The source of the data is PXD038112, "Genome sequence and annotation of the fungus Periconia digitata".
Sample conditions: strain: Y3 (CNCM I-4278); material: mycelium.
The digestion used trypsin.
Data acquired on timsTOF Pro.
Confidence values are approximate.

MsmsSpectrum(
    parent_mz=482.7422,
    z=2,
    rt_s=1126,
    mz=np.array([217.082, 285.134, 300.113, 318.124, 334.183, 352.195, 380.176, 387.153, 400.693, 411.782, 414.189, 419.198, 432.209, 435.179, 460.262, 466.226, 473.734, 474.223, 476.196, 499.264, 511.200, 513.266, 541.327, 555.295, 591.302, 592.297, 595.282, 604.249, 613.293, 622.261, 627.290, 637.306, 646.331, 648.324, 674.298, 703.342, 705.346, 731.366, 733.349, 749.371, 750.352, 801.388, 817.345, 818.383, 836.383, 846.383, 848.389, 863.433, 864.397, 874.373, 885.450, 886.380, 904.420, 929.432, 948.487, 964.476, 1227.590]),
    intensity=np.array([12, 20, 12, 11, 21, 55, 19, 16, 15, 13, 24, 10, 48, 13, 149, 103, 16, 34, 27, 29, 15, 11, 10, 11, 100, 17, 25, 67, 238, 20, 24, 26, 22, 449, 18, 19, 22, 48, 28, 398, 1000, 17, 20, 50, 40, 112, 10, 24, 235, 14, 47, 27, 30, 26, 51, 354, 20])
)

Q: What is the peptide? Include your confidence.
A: TIHFFGDK
Conf.: 99%

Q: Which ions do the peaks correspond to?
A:
b3-H2O	334.183
b3	352.195
y4	466.226
b4	499.264
y5-H2O	595.282
y5	613.293
b5	646.331
y6	750.352
b7	818.383
y7	863.433
precursor	964.476

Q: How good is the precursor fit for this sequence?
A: A theoretical m/z of 482.7480 puts the error at -12.0 ppm.

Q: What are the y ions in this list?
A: y4, y5, y6 and y7.

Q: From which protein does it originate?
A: Phosphomannomutase (PDIGIT_LOCUS14686, A0A9W4UU44), residues 224 to 231.

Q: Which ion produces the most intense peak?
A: The ion observed at m/z 750.352 is y6. It represents the last 6 residues (HFFGDK), charge 1+.